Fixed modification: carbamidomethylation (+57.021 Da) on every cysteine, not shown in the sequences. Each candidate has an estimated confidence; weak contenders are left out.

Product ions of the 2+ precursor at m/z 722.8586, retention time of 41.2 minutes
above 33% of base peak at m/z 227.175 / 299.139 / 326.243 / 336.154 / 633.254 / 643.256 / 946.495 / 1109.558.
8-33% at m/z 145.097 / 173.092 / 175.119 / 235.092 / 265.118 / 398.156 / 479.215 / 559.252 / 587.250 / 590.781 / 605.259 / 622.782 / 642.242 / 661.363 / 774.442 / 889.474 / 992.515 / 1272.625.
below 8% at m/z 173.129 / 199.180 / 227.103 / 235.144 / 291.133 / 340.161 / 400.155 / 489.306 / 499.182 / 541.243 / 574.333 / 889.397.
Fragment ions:
145.10 → a2
173.09 → b2
175.12 → y1
336.15 → b3
499.18 → int YYGD
574.33 → y5
661.36 → y6
774.44 → y7
889.47 → y8
946.50 → y9
1109.56 → y10
1272.63 → y11
Top candidate: TAYYGDLSTAVQR (confident)
Modifications: none | Molecular formula: C63H97N17O22 | Bonds covered: 8 of 12

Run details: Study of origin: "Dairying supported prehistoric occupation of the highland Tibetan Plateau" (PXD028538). Paleoproteomic study of ancient dental calculus from 40 individuals at archaeological sites across the interior Tibetan Plateau, spanning the late Neolithic to the Imperial period, to trace the onset of dairy consumption. Individuals were grouped by whether they came from arable or non-arable (high-altitude steppe) regions. Extraction blanks and ancient sheep bone positive controls were processed with each of five extraction batches. The sample: extract: SP3 protein extraction, tryptic peptides. The sample was digested using trypsin. Spectra from Q Exactive.